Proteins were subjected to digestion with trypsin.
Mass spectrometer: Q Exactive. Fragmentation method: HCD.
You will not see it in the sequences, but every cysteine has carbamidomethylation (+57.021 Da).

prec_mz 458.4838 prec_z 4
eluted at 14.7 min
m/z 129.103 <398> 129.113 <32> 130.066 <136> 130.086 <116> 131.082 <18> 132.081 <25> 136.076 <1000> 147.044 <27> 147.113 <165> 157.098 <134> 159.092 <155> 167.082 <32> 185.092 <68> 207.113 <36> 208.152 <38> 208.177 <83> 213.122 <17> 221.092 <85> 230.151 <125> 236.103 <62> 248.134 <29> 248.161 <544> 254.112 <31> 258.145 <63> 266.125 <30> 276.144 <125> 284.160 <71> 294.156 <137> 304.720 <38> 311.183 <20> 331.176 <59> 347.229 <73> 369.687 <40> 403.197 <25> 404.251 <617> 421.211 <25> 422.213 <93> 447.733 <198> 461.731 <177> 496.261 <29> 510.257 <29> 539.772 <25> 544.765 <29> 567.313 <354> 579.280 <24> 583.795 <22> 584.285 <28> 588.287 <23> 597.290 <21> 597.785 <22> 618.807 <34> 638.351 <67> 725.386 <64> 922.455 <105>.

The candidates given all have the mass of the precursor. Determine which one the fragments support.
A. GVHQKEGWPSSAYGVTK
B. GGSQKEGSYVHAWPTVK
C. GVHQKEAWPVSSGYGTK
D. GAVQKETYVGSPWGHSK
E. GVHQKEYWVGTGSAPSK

A, i.e. GVHQKEGWPSSAYGVTK.

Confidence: secure
Matched peaks:
immonium Y 136.076
y4 404.251
y2 248.161
a2 129.103
y5 567.313
b8(2+) 461.731
y1 147.113
immonium W 159.092
b3 294.156
b2 157.098
y2-H2O 230.151
b3-H2O 276.144
y1-NH3 130.086
b8 922.455
b4 422.213
int YG 221.092
y3 347.229
y5(2+) 284.160
int PS 185.092
y6 638.351
y7 725.386
int KE 258.145
b6-H2O(2+) 331.176
int PS-H2O 167.082
int HQ 266.125
b10-H2O(2+) 544.765
b9(2+) 510.257
int YGVT 421.211
b11-H2O(2+) 588.287
b11(2+) 597.290